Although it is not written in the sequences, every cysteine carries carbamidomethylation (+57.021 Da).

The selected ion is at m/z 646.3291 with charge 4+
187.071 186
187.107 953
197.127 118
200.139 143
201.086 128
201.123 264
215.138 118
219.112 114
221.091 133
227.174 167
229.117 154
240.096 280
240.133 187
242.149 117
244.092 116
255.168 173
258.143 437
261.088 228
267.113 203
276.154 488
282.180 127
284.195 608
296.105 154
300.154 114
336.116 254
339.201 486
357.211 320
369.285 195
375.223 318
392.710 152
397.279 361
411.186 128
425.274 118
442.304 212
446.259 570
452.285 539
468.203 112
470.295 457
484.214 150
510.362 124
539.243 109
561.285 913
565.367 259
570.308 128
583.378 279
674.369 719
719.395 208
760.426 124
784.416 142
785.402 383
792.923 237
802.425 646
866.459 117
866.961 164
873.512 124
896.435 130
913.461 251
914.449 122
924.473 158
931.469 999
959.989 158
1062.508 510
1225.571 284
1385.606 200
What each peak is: y2 +EK (276.154); y3 +V (375.223); y4 +A (446.259); y5 +D (561.285); y6 +L (674.369); y7 +Q (802.425); y8 +E (931.469); y9 +M (1062.508); y10 +Y (1225.571); y11 +C (1385.606); b2 +SV (187.107); b4 +IG (357.211); b5 +L (470.295); b6 +I (583.378); y2-H2O (258.143); y7-H2O (784.416); y7-NH3 (785.402); y7-H2O++ (392.710); y8-H2O (913.461); y8-NH3 (914.449); b3-H2O (282.180); b4-H2O (339.201); b5-H2O (452.285); b6-H2O (565.367); int. DA (187.071); int. LD-CO (201.123); int. LI (227.174); int. LD (229.117); int. QL (242.149); int. ME (261.088); int. IGL (284.195); int. LDA (300.154); int. IGLI (397.279)
Possible sequences:
- SVIGLIIGTGTNACYMEQLDAVEK (near certain)
Mods: only the fixed ones; Formula: C111H184N28O38S2; Calculated mass: 2581.2768 Da; Share of listed intensity explained: 73%; Cleavages seen: 14 of 23; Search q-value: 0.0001; Protein: Phosphotransferase (TRIADDRAFT_50939, B3S8Y6); Neutral mass: 2581.287 Da; Order not shown by the fragments: S1-V2, I3-G4, I7-A13, E23-K24

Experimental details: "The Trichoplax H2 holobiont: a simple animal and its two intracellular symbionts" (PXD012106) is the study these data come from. Derived from Trichoplax sp. H2. Cleaved with trypsin. Acquisition: HCD on Q Exactive.